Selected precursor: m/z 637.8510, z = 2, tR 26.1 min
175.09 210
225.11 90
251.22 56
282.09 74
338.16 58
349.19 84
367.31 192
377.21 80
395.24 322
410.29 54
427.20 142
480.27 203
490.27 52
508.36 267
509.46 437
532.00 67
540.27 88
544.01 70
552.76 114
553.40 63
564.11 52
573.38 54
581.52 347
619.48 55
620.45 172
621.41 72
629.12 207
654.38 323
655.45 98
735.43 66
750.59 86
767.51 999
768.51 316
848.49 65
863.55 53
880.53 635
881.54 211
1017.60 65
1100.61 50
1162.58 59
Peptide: IGSHIINIHDR
P(correct): 0.99
Close rivals: -
Modified residues: none
Precursor mass error: -1.3 ppm
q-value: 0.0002
Observed mass: 1273.687 Da
Order not shown by the fragments: H9-D10
What each peak is: 175.09 y1 | 367.31 a4 | 377.21 b4-H2O | 395.24 b4 | 410.29 y3-NH3 | 427.20 y3 | 480.27 a5 | 490.27 b5-H2O | 508.36 b5 | 509.46 y8²⁺ | 540.27 y4 | 544.01 y9-H2O²⁺ | 552.76 y9²⁺ | 581.52 y10²⁺ | 621.41 b6 | 629.12 p-H2O²⁺ | 654.38 y5 | 655.45 y5 13C | 735.43 b7 | 767.51 y6 | 768.51 y6 13C | 848.49 b8 | 863.55 y7-NH3 | 880.53 y7 | 881.54 y7 13C | 1017.60 y8 | 1100.61 b10

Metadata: The sample: organism: enrichment culture (Acetobacterium wieringae and Comamonas sp.); material: cells; medium: H2/bicarbonate minimal medium; treatment: isoprene; time: 10 days. Digestion protease: trypsin. Precursors were fragmented using HCD; instrument: Orbitrap Fusion Lumos. Fragment tolerance: 0.5 m/z.